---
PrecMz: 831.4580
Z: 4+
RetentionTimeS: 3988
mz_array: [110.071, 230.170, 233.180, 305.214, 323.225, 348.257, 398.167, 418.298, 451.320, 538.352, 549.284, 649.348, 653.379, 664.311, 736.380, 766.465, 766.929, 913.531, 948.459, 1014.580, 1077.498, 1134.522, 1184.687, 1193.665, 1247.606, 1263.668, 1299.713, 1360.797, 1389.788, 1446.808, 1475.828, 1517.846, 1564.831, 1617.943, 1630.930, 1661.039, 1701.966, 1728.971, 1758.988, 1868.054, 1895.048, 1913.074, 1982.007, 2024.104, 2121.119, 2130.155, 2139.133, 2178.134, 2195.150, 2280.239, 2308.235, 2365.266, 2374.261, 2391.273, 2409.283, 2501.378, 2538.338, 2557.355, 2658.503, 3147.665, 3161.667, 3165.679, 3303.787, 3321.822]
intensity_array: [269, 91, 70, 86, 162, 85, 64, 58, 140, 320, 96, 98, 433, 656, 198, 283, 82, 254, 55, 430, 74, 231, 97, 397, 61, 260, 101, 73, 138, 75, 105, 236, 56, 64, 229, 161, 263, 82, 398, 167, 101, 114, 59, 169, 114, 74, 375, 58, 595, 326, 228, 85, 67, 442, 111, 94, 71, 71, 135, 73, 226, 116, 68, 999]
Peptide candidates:
1. (tmtpro)-EDDPK(tmtpro)PVGALAGHQDGITFIDSK(tmtpro) (firm)
Theoretical neutral mass: 3321.8027 Da
Error: +0.1 ppm
Explained intensity: 49%
Peak identities:
110.07,imm H
305.21,cleaved tag
451.32,y1+
538.35,y2+
549.28,b2+
653.38,y3+
664.31,b3+
766.47,y4+
913.53,y5+
1014.58,y6+
1184.69,y8+
1193.67,b5+
1299.71,y9+
1389.79,b7+
1446.81,b8+
1517.85,b9+
1564.83,y11+
1630.93,b10+
1701.97,b11+
1758.99,b12+
2024.10,b14+
2121.12,b15-H2O+
2130.16,y18+
2139.13,b15+
2178.13,b16-H2O+
2557.36,b19+

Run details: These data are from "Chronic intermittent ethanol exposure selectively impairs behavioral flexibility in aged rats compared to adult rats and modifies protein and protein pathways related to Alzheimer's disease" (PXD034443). Material from Rattus norvegicus was analysed. Recorded for this sample: material: hippocampus; time: aged (70 weeks old at start); tmt mix: ethanol gavage and water gavage rats; fraction: 21. Digestion protease: trypsin. Instrument = Q Exactive HF.